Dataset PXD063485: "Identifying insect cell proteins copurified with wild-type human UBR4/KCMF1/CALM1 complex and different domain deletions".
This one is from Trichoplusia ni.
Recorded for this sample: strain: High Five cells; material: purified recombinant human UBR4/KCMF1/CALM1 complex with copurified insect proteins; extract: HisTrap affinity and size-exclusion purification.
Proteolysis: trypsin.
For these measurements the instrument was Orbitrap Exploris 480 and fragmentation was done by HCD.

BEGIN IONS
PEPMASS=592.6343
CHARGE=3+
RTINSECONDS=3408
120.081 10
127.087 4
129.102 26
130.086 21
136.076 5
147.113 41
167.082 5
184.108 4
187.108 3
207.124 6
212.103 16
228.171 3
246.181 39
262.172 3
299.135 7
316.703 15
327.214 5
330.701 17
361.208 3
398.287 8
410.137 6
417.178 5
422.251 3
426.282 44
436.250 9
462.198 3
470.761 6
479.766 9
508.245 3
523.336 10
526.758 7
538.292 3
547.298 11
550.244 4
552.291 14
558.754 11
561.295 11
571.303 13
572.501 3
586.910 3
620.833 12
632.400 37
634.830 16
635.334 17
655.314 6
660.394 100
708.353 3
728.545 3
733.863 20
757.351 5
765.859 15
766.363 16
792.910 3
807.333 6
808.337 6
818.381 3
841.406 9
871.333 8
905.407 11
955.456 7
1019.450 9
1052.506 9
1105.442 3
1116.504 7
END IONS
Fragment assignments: 147.113 y1; 246.181 y2; 361.208 y3; 508.245 y4; 655.314 y5; 818.381 y6; 905.407 y7; 1019.450 y8; 1116.504 y9; 558.754 y9^2+; 327.214 b2; 426.282 b3; 523.336 b4; 262.172 b4^2+; 660.394 b5; 330.701 b5^2+; 436.250 b7^2+; 479.766 b8^2+; 561.295 b9^2+; 634.830 b10^2+; 708.353 b11^2+; 765.859 b12^2+; 129.102 y1-H2O; 130.086 y1-NH3; 228.171 y2-H2O; 841.406 y7-CH4SO; 955.456 y8-CH4SO; 1052.506 y9-CH4SO; 526.758 y9-CH4SO^2+; 550.244 y9-NH3^2+; 470.761 b8-H2O^2+; 552.291 b9-H2O^2+; 757.351 b12-NH3^2+; 398.287 a3; 632.400 a5; 571.303 precursor-CH4SO^3+; 184.108 internal-PN-CO; 212.103 internal-PN; 299.135 internal-PNS; 410.137 internal-FM(+15.99)D; 462.198 internal-PNSY; 120.081 imm F; 136.076 imm Y; 635.334 b10^2+ iso1; 766.363 b12^2+ iso1
Sequence: (+57.02)-RLVPHPNSYFM(+15.99)DVK (prob. 70%); none of these (prob. 30%)
Neutral mass: 1774.881 Da